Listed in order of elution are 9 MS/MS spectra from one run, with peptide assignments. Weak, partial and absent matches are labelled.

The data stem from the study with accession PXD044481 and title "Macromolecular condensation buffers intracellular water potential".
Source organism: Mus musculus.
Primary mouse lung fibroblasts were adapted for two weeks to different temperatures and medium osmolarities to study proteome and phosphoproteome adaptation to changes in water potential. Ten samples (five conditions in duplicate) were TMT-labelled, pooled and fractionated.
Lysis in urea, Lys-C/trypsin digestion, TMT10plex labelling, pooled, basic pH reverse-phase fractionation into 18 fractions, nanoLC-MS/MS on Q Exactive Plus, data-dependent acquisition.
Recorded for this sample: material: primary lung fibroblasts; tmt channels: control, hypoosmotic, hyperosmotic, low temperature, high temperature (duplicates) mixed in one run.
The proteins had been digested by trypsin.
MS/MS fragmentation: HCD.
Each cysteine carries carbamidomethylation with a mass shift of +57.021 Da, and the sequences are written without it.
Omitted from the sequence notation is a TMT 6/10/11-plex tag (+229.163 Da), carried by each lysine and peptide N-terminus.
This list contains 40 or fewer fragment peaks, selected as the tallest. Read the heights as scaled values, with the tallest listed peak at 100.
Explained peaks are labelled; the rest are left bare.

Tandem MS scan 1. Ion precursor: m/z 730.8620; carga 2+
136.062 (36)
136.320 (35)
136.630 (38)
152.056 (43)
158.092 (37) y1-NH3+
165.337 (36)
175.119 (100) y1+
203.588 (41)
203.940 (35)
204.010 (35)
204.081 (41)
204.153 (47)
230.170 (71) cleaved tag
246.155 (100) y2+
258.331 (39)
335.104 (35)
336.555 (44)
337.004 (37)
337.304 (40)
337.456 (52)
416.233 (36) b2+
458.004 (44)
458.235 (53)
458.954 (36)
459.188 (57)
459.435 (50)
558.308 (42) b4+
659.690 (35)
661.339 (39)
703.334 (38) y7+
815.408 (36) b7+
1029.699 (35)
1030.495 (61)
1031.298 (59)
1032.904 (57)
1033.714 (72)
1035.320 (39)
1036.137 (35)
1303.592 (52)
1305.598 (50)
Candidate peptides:
1. GEAAAEGAAEEAR (very strong)
Backbone bonds with an ion: 6 of 12

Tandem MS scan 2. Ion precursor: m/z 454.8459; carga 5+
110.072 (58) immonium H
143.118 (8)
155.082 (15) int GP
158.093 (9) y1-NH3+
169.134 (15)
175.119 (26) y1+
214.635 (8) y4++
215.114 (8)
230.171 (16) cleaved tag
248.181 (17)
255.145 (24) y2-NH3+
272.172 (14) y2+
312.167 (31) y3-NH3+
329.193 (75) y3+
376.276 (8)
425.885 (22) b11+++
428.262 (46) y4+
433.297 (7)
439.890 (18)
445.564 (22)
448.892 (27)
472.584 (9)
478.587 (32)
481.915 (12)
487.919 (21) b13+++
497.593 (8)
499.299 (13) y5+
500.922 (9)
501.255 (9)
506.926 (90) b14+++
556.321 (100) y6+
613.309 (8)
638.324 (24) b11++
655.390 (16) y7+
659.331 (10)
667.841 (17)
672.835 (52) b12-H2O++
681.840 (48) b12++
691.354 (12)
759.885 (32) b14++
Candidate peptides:
1. HGNRGEP[Oxidation]GPAGSVGPVGAVGPR (weak)

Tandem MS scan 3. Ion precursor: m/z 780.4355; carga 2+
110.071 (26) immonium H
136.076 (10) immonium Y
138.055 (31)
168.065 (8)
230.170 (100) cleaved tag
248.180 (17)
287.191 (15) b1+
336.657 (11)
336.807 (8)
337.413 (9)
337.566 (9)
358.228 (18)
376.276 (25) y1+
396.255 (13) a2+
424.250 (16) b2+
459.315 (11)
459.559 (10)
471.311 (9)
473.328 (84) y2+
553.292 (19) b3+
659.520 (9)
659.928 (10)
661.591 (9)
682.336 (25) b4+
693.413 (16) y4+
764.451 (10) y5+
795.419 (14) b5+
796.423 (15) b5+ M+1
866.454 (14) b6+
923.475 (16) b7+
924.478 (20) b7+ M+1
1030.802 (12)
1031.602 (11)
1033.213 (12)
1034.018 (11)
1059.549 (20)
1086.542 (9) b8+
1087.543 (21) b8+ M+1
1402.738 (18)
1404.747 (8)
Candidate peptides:
1. GHEELAGYPK as its M+1 isotope (very strong)
Backbone bonds with an ion: 9 of 9

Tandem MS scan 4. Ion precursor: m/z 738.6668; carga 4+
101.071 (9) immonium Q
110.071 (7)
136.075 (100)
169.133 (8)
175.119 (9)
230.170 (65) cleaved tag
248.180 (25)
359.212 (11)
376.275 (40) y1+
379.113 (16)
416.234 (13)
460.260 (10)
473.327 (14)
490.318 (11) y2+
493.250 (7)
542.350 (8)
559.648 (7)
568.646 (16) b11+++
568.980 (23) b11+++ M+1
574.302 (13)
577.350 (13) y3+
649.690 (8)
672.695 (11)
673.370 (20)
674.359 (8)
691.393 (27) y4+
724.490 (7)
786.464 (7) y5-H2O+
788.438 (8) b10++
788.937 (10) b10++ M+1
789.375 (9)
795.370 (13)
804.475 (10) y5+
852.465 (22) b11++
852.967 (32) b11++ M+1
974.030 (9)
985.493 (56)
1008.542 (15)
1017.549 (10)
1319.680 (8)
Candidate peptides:
1. KTCRPSTQSAQIESLLNSNK as its M+2 isotope (strong)
Backbone bonds with an ion: 7 of 19

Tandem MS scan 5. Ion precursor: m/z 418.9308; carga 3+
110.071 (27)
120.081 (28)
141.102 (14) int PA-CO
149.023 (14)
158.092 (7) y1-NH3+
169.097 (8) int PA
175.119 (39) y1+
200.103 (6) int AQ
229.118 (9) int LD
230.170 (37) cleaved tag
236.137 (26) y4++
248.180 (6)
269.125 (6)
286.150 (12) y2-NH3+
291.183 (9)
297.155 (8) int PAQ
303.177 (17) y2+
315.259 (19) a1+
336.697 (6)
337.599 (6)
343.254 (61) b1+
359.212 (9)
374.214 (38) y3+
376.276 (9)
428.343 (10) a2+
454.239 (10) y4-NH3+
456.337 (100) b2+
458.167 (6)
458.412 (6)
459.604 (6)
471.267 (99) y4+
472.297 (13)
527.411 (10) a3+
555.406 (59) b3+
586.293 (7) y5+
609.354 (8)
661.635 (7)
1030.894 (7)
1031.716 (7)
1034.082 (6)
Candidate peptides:
1. LLVLDPAQR as its M+1 isotope (very strong)
Backbone bonds with an ion: 8 of 8

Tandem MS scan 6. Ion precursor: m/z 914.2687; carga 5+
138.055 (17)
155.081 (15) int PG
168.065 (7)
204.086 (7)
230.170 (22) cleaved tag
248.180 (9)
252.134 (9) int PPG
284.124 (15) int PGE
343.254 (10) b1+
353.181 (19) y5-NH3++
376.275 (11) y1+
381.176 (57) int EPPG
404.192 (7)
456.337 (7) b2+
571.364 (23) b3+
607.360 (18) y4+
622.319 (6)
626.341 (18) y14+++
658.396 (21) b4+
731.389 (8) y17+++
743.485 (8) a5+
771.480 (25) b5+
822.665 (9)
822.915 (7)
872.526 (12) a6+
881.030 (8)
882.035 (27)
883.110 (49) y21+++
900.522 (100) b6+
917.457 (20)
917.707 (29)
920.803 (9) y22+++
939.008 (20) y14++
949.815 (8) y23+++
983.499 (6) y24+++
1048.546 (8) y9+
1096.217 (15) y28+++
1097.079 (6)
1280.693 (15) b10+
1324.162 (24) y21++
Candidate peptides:
1. LLDSLEPPGEPGPSTSIPENDTVDGREEKPAASDSSGK as its M+1 isotope (moderate)
2. LLDSLEPPGEPGPSTSIPEN[Deamidated]DTVDGREEKPAASDSSGK (very weak)
A deamidated peptide is hard to tell from a heavier isotope of the unmodified one.

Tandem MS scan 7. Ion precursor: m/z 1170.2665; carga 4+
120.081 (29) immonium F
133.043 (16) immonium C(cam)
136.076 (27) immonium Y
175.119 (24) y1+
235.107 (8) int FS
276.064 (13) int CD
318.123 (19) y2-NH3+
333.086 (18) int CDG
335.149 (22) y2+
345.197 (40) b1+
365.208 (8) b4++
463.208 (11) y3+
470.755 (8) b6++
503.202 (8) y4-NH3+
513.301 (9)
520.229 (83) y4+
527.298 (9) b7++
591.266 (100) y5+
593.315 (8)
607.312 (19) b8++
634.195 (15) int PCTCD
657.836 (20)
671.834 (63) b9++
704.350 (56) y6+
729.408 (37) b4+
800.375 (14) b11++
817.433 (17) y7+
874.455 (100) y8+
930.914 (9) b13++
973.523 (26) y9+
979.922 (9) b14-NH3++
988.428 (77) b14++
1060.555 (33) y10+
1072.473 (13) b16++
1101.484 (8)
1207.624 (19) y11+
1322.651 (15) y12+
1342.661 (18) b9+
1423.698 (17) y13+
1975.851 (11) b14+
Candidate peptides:
1. DIRDPNLCEPCTCDPAGSENGGICDGYTDFSVGLIAGQCR as its M+2 isotope (strong)
2. DIRDPNLCEPCTCDPAGSEN[Deamidated]GGICDGYTDFSVGLIAGQCR as its M+1 isotope (very weak)
A deamidated peptide is hard to tell from a heavier isotope of the unmodified one.
Backbone bonds with an ion: 23 of 39

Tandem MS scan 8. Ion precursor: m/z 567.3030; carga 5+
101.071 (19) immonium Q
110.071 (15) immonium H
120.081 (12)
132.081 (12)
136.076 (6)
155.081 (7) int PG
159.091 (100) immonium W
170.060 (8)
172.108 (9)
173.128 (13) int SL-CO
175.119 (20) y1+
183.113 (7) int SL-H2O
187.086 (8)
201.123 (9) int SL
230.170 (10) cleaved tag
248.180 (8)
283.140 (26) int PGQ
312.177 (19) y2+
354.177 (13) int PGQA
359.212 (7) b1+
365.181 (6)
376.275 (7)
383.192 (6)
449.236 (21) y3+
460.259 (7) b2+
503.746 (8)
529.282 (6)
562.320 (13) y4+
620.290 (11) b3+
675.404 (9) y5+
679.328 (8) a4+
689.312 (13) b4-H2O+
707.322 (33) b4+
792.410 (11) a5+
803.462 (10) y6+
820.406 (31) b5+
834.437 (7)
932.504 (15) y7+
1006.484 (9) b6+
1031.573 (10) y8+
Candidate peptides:
1. ETCSLWPGQALSLQVEQLLHHR as its M+1 isotope (very strong)
Backbone bonds with an ion: 14 of 21

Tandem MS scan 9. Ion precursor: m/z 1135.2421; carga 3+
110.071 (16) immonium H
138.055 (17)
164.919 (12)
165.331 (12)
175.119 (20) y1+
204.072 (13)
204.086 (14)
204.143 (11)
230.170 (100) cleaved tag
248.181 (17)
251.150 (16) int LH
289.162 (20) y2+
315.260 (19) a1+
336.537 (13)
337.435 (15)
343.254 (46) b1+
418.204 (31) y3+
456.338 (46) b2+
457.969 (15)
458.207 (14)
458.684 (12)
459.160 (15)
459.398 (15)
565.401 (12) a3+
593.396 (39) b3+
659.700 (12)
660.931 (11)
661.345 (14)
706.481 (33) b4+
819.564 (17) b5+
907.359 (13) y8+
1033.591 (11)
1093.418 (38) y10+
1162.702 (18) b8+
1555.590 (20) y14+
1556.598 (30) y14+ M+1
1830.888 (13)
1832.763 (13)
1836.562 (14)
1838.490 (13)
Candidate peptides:
1. LLHLLLDDMPVKPYSDGEGGMEDENR as its M+2 isotope (strong)
Backbone bonds with an ion: 12 of 25